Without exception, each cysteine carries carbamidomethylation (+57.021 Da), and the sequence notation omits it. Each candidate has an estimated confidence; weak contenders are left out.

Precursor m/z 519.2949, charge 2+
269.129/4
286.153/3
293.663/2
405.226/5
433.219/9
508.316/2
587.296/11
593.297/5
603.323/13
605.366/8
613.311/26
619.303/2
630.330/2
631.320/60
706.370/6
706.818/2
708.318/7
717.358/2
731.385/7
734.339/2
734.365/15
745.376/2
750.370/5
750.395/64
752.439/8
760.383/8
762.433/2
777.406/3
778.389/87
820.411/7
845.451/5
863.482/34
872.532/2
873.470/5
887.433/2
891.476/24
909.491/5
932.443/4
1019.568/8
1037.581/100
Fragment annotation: 508.316 = y4 | 605.366 = y5 | 752.439 = y6 | 286.153 = b2 | 433.219 = b3 | 631.320 = b5 | 778.389 = b6 | 891.476 = b7 | 269.129 = b2-17 | 613.311 = b5-18 | 760.383 = b6-18 | 873.470 = b7-18 | 405.226 = a3 | 603.323 = a5 | 750.395 = a6 | 863.482 = a7 | 1037.581 = parent
Sequence: ERFPTFLK (confidence 0.99)
Elemental formula: C50H76N12O12; Precursor error: +4.5 ppm; Cleavages seen: 6 of 7; Neutral mass: 1036.575 Da; Order not shown by the fragments: E1-R2

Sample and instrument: Enzyme: trypsin. Instrument of acquisition: timsTOF Pro.